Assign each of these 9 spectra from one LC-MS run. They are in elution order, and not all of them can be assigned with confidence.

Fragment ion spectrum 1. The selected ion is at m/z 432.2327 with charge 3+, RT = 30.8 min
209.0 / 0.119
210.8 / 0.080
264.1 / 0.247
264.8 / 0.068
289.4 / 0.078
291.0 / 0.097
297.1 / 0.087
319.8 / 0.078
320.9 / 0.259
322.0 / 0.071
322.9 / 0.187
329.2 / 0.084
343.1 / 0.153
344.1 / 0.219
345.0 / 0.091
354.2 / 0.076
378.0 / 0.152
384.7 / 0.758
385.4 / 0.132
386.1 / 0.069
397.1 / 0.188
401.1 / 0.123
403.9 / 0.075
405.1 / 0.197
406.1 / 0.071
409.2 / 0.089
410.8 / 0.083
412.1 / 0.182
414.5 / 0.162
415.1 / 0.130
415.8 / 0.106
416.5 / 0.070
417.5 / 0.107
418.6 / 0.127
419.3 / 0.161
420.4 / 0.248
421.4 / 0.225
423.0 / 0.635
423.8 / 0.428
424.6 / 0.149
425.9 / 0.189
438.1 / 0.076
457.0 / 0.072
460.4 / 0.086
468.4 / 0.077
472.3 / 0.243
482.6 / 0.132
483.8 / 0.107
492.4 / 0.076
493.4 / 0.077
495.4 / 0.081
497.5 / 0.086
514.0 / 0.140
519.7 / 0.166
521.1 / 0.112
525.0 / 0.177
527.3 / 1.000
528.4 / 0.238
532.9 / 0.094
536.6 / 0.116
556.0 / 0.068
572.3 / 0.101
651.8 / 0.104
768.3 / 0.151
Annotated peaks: no ion series assigned
Leading candidate: unknown

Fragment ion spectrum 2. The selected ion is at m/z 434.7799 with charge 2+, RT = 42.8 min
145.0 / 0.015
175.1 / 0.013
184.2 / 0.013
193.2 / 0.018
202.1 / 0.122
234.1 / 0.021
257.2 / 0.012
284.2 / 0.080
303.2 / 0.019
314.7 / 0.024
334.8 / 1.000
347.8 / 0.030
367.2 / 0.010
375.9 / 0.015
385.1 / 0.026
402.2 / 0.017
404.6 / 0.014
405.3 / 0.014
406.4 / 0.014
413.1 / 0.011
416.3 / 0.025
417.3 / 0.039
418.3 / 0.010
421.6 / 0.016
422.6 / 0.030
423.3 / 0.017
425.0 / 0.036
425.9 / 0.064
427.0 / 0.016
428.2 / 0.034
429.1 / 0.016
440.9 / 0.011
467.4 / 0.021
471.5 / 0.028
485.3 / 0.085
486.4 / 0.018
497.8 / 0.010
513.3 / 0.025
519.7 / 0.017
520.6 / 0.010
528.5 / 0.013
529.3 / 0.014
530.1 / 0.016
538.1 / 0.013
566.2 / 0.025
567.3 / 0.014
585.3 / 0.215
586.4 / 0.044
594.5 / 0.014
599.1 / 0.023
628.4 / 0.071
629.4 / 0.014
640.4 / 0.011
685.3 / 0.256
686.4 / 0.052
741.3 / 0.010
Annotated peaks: no ion series assigned
Leading candidate: unknown

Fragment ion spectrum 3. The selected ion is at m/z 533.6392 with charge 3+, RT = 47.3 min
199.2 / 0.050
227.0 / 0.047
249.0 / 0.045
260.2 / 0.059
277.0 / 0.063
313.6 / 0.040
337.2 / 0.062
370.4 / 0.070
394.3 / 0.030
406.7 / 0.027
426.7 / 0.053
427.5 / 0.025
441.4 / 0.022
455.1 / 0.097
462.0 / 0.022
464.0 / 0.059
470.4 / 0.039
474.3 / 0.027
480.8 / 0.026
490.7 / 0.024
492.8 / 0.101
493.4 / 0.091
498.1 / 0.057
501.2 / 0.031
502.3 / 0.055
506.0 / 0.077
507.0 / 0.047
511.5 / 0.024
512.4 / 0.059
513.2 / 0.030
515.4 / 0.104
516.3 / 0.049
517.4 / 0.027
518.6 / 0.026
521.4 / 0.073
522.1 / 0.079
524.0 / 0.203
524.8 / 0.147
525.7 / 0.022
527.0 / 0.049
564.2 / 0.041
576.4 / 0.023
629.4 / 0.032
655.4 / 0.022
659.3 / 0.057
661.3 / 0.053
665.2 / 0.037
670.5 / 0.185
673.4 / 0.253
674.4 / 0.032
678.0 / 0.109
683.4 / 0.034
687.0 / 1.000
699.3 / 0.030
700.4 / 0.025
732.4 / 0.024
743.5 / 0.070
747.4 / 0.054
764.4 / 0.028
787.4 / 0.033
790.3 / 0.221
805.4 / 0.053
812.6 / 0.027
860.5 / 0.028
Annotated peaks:
576.4  y5
673.4  y6
787.4  y7
687.0  y12²⁺
470.4  b4
699.3  b6
812.6  b7
678.0  y12-H2O²⁺
199.2  a2
455.1  b8-H2O²⁺ or b8-NH3²⁺
674.4  y6 isotope
Leading candidate: IIDKTQLNPTSLQK (prob. 85%); or something else (prob. 15%)
Chemical formula: C70H123N19O23
Explained intensity: 36%

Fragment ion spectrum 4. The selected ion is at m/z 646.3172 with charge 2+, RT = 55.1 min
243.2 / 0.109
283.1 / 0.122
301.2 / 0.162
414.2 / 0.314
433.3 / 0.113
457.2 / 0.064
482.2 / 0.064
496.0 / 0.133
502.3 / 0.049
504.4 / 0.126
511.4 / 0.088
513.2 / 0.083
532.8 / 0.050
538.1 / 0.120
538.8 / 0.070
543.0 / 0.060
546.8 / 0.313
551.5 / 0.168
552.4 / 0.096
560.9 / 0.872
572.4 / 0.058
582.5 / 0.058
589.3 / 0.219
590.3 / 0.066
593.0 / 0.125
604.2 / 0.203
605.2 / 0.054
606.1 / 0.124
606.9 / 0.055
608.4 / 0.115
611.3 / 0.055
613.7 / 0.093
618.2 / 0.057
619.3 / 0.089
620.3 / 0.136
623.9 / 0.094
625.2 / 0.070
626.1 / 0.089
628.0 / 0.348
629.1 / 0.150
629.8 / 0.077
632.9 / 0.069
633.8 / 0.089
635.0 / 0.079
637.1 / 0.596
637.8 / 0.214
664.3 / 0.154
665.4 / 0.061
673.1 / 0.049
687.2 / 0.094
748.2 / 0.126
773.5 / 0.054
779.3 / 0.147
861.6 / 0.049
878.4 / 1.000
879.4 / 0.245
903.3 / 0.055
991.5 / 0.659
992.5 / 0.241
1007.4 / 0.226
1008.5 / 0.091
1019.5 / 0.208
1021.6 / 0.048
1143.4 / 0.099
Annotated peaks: no ion series assigned
Leading candidate: none found

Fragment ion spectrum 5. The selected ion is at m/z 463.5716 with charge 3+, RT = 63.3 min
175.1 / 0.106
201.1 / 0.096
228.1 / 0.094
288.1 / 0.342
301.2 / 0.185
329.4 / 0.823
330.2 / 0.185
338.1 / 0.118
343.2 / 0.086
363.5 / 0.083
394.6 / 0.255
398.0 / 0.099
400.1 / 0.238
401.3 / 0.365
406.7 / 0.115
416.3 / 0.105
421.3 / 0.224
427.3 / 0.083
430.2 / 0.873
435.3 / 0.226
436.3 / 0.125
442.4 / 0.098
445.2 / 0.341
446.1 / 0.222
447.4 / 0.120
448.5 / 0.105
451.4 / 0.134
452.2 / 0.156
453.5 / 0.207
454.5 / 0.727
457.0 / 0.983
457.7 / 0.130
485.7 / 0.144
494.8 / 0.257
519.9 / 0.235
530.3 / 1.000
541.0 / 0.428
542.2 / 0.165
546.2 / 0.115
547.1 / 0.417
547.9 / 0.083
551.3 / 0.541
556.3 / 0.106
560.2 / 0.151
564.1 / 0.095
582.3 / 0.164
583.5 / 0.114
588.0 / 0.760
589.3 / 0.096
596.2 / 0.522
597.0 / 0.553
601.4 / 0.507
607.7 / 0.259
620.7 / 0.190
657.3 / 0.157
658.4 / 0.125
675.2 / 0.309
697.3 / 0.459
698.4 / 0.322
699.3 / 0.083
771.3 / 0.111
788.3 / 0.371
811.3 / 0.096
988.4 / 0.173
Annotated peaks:
175.1  y1
288.1  y2
401.3  y3
201.1  y3²⁺
530.3  y4
601.4  y5
301.2  y5²⁺
560.2  b5
675.2  b6
338.1  b6²⁺
788.3  b7
394.6  b7²⁺
430.2  b8²⁺
988.4  b9
494.8  b9²⁺
551.3  b10²⁺
607.7  b11²⁺
329.4  b6-H2O²⁺
421.3  b8-H2O²⁺
485.7  b9-H2O²⁺
457.7  prec-H2O³⁺
Leading candidate: SQNTEDLAELIR (prob. 99%)
Chemical formula: C57H97N17O23
Explained intensity: 42%

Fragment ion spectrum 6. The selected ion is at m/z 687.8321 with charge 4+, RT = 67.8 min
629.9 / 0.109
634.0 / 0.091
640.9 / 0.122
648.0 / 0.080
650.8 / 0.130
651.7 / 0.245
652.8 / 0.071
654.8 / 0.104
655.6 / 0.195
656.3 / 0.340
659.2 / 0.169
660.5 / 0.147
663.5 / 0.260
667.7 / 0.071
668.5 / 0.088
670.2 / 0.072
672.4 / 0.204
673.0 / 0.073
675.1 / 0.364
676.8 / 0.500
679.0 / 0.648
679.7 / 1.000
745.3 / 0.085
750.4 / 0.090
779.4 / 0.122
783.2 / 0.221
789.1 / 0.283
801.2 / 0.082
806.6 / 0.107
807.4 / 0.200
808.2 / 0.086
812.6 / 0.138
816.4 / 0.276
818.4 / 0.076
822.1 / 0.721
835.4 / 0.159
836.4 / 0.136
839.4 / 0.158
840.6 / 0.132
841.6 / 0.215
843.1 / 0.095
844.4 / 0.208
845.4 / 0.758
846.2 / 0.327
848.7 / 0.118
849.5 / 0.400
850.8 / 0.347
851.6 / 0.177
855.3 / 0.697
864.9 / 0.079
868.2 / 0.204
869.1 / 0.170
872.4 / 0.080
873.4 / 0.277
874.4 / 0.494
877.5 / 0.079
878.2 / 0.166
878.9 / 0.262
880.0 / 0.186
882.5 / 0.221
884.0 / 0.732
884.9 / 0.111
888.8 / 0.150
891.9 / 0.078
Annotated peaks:
789.1  y15²⁺
679.0  y20³⁺
873.4  b7
Leading candidate: WVSRWASLADSYSDAGLPEDGPGRR (prob. 90%)
Chemical formula: C120H178N36O39
Explained intensity: 8%

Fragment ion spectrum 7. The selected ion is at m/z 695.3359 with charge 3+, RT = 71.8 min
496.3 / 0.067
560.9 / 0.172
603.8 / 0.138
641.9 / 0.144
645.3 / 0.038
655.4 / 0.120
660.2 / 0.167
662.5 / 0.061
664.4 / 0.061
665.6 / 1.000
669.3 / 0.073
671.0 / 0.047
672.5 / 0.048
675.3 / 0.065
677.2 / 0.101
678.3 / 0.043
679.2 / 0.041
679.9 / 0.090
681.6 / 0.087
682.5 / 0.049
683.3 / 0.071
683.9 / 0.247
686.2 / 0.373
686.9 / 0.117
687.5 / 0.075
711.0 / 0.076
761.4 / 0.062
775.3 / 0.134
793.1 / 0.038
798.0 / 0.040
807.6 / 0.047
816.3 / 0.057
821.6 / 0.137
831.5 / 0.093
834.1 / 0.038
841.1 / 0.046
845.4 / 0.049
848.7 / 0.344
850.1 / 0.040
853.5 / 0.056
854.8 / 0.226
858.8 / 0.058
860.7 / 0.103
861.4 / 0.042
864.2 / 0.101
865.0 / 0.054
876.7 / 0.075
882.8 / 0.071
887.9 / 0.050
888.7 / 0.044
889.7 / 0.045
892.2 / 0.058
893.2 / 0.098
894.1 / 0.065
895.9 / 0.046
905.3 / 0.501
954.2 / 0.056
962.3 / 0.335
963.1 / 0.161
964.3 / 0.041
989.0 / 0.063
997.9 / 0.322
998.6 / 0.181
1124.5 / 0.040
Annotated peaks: no ion series assigned
Leading candidate: none found

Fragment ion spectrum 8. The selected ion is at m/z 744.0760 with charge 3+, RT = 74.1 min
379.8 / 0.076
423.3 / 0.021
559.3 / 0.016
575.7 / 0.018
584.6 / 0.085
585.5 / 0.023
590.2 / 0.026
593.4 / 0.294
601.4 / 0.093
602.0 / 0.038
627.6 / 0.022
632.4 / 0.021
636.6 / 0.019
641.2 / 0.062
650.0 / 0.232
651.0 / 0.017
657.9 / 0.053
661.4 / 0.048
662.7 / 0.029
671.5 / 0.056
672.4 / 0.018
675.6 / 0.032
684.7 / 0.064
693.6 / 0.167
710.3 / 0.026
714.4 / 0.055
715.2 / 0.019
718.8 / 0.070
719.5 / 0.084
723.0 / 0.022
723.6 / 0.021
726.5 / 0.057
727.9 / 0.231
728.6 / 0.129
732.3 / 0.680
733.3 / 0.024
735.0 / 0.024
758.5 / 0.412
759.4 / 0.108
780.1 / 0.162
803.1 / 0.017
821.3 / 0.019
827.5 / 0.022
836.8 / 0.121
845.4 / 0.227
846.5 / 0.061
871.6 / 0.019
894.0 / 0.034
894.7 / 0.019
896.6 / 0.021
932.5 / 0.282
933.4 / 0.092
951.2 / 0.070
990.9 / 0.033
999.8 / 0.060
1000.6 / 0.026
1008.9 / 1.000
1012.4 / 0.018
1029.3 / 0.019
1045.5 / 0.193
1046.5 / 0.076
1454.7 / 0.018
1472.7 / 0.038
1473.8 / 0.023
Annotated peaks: no ion series assigned
Leading candidate: not identified

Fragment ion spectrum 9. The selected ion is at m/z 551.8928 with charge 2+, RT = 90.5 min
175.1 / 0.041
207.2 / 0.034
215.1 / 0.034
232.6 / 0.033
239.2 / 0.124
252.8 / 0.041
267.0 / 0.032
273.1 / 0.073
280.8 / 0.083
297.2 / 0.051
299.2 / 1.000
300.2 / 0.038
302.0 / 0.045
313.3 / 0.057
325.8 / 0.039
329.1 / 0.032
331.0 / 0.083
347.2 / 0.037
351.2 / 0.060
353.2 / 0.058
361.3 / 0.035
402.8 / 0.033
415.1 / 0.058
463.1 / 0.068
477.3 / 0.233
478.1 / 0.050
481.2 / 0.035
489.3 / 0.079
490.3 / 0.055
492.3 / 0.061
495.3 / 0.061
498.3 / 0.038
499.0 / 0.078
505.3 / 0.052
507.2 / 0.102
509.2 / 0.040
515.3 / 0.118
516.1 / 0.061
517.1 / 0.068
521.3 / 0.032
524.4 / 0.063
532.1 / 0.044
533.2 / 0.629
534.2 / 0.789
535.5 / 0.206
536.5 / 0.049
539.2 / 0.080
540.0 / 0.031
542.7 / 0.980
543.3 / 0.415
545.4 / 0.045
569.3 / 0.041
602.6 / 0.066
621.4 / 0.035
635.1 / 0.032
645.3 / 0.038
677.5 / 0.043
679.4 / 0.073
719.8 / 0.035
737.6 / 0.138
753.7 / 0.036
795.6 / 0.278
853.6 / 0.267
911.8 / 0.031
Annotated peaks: no ion series assigned
Leading candidate: not identified

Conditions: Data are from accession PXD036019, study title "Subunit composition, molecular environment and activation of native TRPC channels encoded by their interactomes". Species in the dataset: Mus musculus and Rattus norvegicus. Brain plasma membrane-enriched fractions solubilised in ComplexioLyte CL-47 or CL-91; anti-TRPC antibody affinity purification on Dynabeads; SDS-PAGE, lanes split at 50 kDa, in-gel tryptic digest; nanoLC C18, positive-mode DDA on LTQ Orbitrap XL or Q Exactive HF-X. Sample conditions: material: brain plasma membrane-enriched fraction; extract: solubilised in ComplexioLyte CL-91. Peptides were generated by digestion with trypsin. Expect fragment mass errors of up to 0.5 m/z.